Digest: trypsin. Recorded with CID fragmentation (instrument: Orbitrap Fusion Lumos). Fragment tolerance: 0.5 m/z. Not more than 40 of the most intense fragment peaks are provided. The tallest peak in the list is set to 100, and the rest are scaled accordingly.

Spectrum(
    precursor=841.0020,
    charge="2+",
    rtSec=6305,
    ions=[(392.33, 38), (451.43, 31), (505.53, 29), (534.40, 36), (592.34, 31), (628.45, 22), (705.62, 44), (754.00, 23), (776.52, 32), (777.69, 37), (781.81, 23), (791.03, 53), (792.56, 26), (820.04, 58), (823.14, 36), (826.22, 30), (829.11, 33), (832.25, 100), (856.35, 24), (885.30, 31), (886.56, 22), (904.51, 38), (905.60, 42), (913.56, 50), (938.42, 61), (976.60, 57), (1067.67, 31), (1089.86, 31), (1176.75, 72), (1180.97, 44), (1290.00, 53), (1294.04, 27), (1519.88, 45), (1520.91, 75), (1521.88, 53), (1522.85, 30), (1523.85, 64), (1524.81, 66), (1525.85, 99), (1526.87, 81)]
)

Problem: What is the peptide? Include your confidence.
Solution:
1. [TMTpro]-SISLAQYLINVR	confident

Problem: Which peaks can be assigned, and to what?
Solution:
| m/z | ion |
|---|---|
| 777.69 | y6 |
| 905.60 | y7 |
| 976.60 | y8 |
| 1089.86 | y9 |
| 1176.75 | y10 |
| 1290.00 | y11 |
| 392.33 | b1 |
| 505.53 | b2 |
| 592.34 | b3 |
| 705.62 | b4 |
| 776.52 | b5 |
| 904.51 | b6 |
| 1067.67 | b7 |
| 1294.04 | b9 |
| 886.56 | b6-18 |
| 832.25 | precursor-18^2 |

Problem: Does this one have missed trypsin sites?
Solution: No site was missed.

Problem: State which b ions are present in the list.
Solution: b1, b2, b3, b4, b5, b6, b7 and b9.

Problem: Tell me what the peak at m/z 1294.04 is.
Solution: At m/z 1294.04: b9, corresponding to the first 9 residues (SISLAQYLI), charge 1+.

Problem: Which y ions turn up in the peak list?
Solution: y6, y7, y8, y9, y10 and y11.